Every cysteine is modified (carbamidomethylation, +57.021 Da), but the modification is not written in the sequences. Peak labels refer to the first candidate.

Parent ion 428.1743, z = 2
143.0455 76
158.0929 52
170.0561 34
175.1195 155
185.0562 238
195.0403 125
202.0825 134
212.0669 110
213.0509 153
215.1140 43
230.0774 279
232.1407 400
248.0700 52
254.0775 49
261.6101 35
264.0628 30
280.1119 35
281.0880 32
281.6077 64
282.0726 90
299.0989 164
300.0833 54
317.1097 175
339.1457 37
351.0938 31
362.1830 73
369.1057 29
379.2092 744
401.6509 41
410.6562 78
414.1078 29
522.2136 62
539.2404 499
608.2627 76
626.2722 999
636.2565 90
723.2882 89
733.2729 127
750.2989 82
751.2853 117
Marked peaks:
mz,ion
175.1195,y1 +R
232.1407,y2 +G
379.2092,y3 +F
539.2404,y4 +C
626.2722,y5 +S
230.0774,b2 +DN
317.1097,b3 +S
158.0929,y1-NH3
215.1140,y2-NH3
362.1830,y3-NH3
522.2136,y4-NH3
261.6101,y4-NH3^2
608.2627,y5-H2O
723.2882,y6-NH3
212.0669,b2-H2O
213.0509,b2-NH3
299.0989,b3-H2O
300.0833,b3-NH3
202.0825,a2
248.0700,int SC
Peptide: DNSCFGR - 0.99
Chemical formula: C33H50N12O13S
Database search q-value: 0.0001
Protein match: Uncharacterized protein (CHLRE_01g010400v5, A8HP72)
Protein positions: 137-143
Species: Chlamydomonas reinhardtii
Order not shown by the fragments: D1-N2

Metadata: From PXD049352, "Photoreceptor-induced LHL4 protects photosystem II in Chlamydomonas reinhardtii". The sample was obtained from Chlamydomonas reinhardtii. The proteins were cleaved with trypsin. The spectra were recorded on Orbitrap Exploris 480.